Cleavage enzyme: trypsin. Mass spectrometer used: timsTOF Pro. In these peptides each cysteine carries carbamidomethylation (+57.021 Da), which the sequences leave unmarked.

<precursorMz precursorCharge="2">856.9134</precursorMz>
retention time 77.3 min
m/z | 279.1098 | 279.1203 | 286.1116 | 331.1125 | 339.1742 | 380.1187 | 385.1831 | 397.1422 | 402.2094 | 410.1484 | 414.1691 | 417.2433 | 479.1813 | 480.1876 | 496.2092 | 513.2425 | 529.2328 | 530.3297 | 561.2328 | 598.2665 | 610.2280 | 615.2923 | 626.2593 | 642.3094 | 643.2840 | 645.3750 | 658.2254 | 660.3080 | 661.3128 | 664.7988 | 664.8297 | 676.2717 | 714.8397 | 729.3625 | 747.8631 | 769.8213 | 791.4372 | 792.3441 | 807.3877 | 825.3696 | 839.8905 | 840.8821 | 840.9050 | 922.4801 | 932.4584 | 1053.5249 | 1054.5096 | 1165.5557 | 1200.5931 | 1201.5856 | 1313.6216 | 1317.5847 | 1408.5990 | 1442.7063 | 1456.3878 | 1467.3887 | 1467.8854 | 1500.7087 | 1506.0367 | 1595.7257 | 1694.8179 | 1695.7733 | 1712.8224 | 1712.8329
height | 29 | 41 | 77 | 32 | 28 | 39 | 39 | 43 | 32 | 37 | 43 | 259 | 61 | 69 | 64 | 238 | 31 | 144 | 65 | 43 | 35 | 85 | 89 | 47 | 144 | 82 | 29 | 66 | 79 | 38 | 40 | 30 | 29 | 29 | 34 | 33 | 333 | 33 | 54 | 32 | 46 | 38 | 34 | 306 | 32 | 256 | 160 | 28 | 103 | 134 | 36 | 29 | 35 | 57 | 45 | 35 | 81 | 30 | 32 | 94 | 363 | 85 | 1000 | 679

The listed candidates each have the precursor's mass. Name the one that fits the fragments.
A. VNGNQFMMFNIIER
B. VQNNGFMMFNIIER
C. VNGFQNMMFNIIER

The answer is VNGNQFMMFNIIER, option A. How many b and y ions match? 12 for A, 9 for B and 8 for C.

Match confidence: very high, 99%
Labelled peaks:
385.1831 b4
417.2433 y3
496.2092 b5-NH3
513.2425 b5
530.3297 y4
642.3094 b6-H2O
643.2840 b6-NH3
660.3080 b6
664.8297 y10^2
791.4372 y6
807.3877 y13^2
922.4801 y7
1053.5249 y8
1200.5931 y9
1442.7063 y11
1595.7257 y13-H2O
1712.8224 parent